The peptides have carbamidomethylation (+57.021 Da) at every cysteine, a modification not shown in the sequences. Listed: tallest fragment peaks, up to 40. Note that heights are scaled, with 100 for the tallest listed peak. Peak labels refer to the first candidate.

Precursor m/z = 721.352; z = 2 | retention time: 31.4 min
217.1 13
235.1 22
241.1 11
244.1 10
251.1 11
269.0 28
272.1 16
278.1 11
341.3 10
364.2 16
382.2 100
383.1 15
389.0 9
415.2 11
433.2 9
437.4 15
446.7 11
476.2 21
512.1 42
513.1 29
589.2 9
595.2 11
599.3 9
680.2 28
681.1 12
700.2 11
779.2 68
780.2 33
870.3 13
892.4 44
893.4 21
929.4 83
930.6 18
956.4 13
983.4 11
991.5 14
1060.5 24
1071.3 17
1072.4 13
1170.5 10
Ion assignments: 476.2 is y5; 589.2 is y6; 929.4 is y9; 1060.5 is y10; 599.3 is y11 2+; 382.2 is b3; 364.2 is b3-H2O; 217.1 is a2; 383.1 is b3 isotope; 930.6 is y9 isotope
Peptide call: MLHMPNELSGGQK (99%)
Modifications: none
Chemical formula: C60H100N18O19S2
Calculated mass: 1440.6854 Da
Matched intensity: 35%
Bond coverage: 5 of 12
Organism: Bacillus subtilis

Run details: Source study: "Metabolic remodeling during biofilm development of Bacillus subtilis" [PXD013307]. Species of origin: Bacillus subtilis subsp. subtilis NCIB 3610 = ATCC 6051 = DSM 10. Experimental condition: strain: NCIB 3610; material: pellicle biofilm cells; time: 28 h. Proteins were proteolysed with trypsin. Tandem mass spectra were obtained by HCD. MS2 resolution: low (0.5 m/z tolerance).